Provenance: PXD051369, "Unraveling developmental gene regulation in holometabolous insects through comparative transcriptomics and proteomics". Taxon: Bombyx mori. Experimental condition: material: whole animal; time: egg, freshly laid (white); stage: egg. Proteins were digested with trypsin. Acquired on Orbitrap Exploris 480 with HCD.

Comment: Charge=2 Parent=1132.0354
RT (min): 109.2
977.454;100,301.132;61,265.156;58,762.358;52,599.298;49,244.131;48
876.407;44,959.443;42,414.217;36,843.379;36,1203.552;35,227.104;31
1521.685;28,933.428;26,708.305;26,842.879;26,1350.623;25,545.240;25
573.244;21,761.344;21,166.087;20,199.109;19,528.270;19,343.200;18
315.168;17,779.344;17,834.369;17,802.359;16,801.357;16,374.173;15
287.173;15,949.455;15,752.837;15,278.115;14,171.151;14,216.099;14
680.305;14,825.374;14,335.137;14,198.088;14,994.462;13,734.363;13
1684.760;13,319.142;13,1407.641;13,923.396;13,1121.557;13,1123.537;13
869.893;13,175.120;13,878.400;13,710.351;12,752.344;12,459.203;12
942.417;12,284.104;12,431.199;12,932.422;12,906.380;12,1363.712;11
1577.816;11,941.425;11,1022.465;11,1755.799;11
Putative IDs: {"YHLNAYNTPEFGNYASGVVF": "99%"}
Chemical formula: C106H143N25O31; Bond coverage: 14 of 19; Specificity: one end was not made by the enzyme; Order not fixed by the main ion series: Y1-H2, N4-A5, P9-E10, S16-V18
Peak assignments: 977.454: b8, 301.132: b2, 265.156: y2, 762.358: b6, 599.298: b5, 244.131: int. SGV, 876.407: b7, 959.443: b8-H2O, 414.217: b3, 843.379: b14++ M+1, 1203.552: b10, 227.104: int. PE, 1521.685: b13, 708.305: int. PEFGNY, 842.879: b14++, 1350.623: b11, 545.240: int. PEFGN, 761.344: b13++, 166.087: y1, 199.109: int. TP, 343.200: int. SGVV, 315.168: int. ASGV, 834.369: b14-NH3++, 374.173: int. PEF, 949.455: a8, 752.837: b13-NH3++, 278.115: int. YN, 216.099: int. NT, 335.137: int. GNY, 198.088: int. NT-H2O, 734.363: a6, 1684.760: b14, 319.142: int. FGN, 1407.641: b12, 878.400: b15++, 752.344: b13-H2O++, 941.425: b17-H2O++, 1755.799: b15